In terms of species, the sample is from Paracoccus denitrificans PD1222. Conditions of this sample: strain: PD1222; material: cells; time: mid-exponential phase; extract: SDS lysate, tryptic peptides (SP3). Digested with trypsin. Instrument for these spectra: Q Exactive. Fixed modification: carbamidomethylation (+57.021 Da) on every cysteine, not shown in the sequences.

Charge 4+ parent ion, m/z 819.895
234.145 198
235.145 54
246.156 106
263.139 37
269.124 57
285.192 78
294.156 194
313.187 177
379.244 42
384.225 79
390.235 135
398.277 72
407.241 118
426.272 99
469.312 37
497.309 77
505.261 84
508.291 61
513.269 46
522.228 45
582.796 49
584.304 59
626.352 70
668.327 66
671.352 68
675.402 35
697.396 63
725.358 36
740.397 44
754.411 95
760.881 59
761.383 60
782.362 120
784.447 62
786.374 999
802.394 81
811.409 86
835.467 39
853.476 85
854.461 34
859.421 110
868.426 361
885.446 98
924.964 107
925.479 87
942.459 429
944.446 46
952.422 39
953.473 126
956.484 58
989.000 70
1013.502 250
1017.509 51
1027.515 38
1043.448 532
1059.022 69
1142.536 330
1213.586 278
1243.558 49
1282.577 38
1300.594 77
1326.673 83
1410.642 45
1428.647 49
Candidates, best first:
1. VGHLTYLGDAHVGEATNIGAGTVTCNYDGVSK [0.99]
Modifications: only the fixed ones
Elemental formula: C140H218N40O49S
Theoretical neutral mass: 3275.5517 Da
Matched intensity: 45%
Taxon: Paracoccus denitrificans
Peaks accounted for: 234.145 y2 | 294.156 b3 | 379.244 a4 | 390.235 y4 | 407.241 b4 | 505.261 y5 | 508.291 b5 | 522.228 y9(2+) | 582.796 b11(2+) | 668.327 y6 | 671.352 b6 | 725.358 b14(2+) | 760.881 b15(2+) | 761.383 b15(2+) M+1 | 782.362 y7 | 784.447 b7 | 802.394 b16-H2O(2+) | 811.409 b16(2+) | 859.421 b17-H2O(2+) | 868.426 b17(2+) | 924.964 b18(2+) | 953.473 b19(2+) | 956.484 b9 | 989.000 b20(2+) | 1017.509 b21(2+) | 1027.515 b10 | 1043.448 y9 | 1059.022 b22-H2O(2+) | 1243.558 y11 | 1282.577 y12-H2O | 1300.594 y12 | 1410.642 y14-H2O | 1428.647 y14
Probable second peptide in the scan: GAALLAEAGVPGAAEDAR (2+), giving 246.156 y2 | 313.187 b4 | 426.272 b5 | 497.309 b6 | 626.352 b7 | 754.411 b9 | 786.374 y8 | 853.476 b10 | 885.446 y9 | 1013.502 y11 | 1213.586 y13 | 1326.673 y14